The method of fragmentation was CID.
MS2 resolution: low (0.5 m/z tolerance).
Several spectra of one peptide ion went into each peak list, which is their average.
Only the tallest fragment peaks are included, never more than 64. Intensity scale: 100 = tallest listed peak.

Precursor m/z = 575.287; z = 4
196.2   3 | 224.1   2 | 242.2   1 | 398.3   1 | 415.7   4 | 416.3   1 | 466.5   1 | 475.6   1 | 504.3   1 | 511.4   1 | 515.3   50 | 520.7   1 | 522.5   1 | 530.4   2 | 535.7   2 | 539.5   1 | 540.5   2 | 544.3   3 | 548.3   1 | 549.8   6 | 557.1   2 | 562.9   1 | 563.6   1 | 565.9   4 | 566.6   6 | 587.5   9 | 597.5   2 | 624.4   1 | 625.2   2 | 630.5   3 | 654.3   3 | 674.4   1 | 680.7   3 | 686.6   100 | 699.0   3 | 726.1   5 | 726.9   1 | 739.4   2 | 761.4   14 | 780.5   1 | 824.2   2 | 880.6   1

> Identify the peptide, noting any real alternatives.
QIPSILSYHGDQEYHGVQAR - secure

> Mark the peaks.
mz,ion
224.1,b2-H2O
415.7,y7++
530.4,y5
549.8,y14+++
587.5,y15+++
625.2,y16+++
630.5,y11++
686.6,y18+++
699.0,y12++
739.4,b7
824.2,y14++

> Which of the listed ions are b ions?
b7.

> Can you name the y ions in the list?
y5, y7, y11, y12, y14, y15, y16 and y18.

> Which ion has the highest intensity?
m/z 686.6 is y18+++: the last 18 residues (PSILSYHGDQEYHGVQAR), charge 3+.

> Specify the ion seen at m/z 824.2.
The m/z 824.2 peak is y14++, meaning the last 14 residues (SYHGDQEYHGVQAR), charge 2+.